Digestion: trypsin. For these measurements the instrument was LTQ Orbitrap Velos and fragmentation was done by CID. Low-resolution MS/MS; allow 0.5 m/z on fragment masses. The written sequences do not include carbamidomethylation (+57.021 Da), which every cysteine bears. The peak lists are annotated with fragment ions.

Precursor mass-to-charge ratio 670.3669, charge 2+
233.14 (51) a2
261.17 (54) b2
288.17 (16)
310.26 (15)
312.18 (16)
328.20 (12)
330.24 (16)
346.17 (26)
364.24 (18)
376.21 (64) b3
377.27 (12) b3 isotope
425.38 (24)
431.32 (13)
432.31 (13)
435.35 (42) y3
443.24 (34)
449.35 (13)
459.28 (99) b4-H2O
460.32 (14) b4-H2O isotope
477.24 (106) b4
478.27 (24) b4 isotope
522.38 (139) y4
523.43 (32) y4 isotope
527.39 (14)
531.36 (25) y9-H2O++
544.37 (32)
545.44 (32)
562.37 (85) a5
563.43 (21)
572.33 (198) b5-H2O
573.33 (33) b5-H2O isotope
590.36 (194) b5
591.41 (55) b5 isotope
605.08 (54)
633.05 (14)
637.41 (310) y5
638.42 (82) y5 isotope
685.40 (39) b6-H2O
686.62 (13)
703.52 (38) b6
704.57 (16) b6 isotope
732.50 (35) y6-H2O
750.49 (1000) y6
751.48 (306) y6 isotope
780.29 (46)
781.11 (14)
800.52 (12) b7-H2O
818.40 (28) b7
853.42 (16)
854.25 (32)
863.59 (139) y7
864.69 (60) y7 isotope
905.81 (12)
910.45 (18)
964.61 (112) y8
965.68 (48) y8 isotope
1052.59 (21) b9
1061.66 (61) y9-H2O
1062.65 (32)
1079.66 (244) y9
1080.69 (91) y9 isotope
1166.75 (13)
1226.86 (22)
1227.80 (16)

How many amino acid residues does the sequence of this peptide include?
11 residues in total.

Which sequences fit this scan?
#1 IFDTIIDSFIR (confidence 99%)